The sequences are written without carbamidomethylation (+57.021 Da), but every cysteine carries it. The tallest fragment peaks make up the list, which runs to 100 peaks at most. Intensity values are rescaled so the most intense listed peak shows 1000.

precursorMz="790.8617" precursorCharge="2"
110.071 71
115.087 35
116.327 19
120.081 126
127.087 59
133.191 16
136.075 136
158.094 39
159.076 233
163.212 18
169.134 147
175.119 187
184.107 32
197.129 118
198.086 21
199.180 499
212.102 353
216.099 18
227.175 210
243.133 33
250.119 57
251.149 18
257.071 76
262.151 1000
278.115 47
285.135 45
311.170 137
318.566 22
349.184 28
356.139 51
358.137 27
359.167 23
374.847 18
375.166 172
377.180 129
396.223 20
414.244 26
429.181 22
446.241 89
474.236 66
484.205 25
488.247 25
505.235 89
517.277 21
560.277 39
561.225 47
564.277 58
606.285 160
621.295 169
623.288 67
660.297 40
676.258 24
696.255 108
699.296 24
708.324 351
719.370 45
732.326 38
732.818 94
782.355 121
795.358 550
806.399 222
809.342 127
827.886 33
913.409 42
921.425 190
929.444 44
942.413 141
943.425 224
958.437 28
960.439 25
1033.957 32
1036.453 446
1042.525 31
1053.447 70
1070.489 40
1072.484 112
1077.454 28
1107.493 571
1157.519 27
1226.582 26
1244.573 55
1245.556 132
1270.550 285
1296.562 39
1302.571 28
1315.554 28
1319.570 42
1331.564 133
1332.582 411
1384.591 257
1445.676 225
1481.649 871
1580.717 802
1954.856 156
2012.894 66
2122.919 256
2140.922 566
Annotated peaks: {"y1 +R": 175.119, "y2 +S": 262.151, "y12": 1384.591, "y13 +P": 1481.649, "b2 +VP": 197.129, "b12": 1319.570, "y1-NH3": 158.094, "y3-NH3": 359.167, "y13-H2O 2+": 732.326, "y13-NH3 2+": 732.818, "a2": 169.134, "precursor-NH3 2+": 782.355, "precursor": 1580.717, "immonium Y": 136.075}
Proposed peptide: VPDYADDSLTQNSR (prob. 90%)
Formula: C65H101N19O27 | Monoisotopic mass: 1579.7114 Da | Explained intensity: 29% | Backbone bonds with an ion: 4 of 13 | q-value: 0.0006 | From protein: Phosphoenolpyruvate carboxykinase (ATP) (pckA, A0A6A9JR92) | Position in protein: 292-305 | Species: Pseudomonas aeruginosa | Neutral mass: 1579.709 Da | Stretches of unproven order: D3-N12

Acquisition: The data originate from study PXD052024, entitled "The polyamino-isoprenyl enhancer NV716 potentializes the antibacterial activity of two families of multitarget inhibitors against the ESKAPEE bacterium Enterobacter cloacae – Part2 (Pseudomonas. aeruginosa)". Biological source: Pseudomonas aeruginosa BWHPSA046. Sample conditions: strain: PAO1; material: total cell lysate; extract: streptavidin enrichment of desthiobiotin-clicked proteins. Proteolysis: trypsin. Acquired on Q Exactive Plus. Processing: isotope clusters collapsed and converted to charge 1; other peaks left as measured.